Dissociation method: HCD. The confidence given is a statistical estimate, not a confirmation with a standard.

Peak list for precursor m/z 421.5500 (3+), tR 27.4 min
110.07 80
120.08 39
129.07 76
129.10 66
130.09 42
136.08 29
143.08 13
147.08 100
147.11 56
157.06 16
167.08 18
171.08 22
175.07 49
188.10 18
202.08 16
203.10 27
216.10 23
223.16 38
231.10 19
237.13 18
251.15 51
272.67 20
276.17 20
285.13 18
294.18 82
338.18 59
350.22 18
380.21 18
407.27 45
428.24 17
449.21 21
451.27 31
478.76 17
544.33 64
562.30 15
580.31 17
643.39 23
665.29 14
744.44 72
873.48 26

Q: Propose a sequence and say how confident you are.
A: SSNTETVHIFK - 0.99

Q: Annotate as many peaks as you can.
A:
110.07 H immonium
120.08 F immonium
129.10 y1-H2O
130.09 y1-NH3
147.08 a2
147.11 y1
157.06 b2-H2O
175.07 b2
188.10 int(NT-CO)
202.08 int(SN)
203.10 int(TE-CO)
216.10 int(NT)
223.16 int(HI-CO)
231.10 int(TE)
237.13 int(VH)
251.15 int(HI)
272.67 y4 2+
276.17 y2-H2O
294.18 y2
338.18 int(TVH)
350.22 int(VHI)
407.27 y3
428.24 y7-H2O 2+
451.27 int(TVHI)
478.76 y8-H2O 2+
544.33 y4
643.39 y5
744.44 y6
873.48 y7

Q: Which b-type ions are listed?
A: b2.

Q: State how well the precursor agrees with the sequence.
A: Taking 421.5507 as the calculated m/z, the error equals -1.7 ppm.